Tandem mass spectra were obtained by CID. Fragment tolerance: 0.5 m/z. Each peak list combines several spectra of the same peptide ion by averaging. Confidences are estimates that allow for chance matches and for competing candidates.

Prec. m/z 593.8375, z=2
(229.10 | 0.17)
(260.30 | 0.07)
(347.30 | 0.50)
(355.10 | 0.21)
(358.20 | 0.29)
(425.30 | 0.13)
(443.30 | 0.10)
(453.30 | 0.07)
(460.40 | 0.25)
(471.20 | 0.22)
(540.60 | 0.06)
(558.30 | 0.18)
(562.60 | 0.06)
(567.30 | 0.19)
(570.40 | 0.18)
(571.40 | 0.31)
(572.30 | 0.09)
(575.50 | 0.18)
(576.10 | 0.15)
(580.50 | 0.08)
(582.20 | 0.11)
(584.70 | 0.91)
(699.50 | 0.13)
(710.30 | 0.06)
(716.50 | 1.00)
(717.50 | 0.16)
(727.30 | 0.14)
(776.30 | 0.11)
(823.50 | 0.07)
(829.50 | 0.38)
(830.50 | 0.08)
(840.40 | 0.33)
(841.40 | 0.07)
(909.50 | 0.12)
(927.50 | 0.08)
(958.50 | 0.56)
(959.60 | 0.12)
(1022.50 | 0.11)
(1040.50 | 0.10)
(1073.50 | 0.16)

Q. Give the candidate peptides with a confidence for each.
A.
  IDEIQQLSLK, firm

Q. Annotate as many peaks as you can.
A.
* 260.30 = y2
* 347.30 = y3
* 460.40 = y4
* 716.50 = y6
* 829.50 = y7
* 958.50 = y8
* 1073.50 = y9
* 229.10 = b2
* 358.20 = b3
* 471.20 = b4
* 727.30 = b6
* 840.40 = b7
* 927.50 = b8
* 1040.50 = b9
* 570.40 = y5-H2O
* 453.30 = b4-H2O
* 582.20 = b5-NH3
* 710.30 = b6-NH3
* 823.50 = b7-NH3
* 909.50 = b8-H2O
* 1022.50 = b9-H2O
* 443.30 = y4-NH3 or a4
* 584.70 = p-H2O(2+)
* 717.50 = y6 M+1
* 830.50 = y7 M+1
* 841.40 = b7 M+1
* 959.60 = y8 M+1

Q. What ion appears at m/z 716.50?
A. The peak at m/z 716.50 is the ion y6, which here means the last 6 residues (QQLSLK), charge 1+.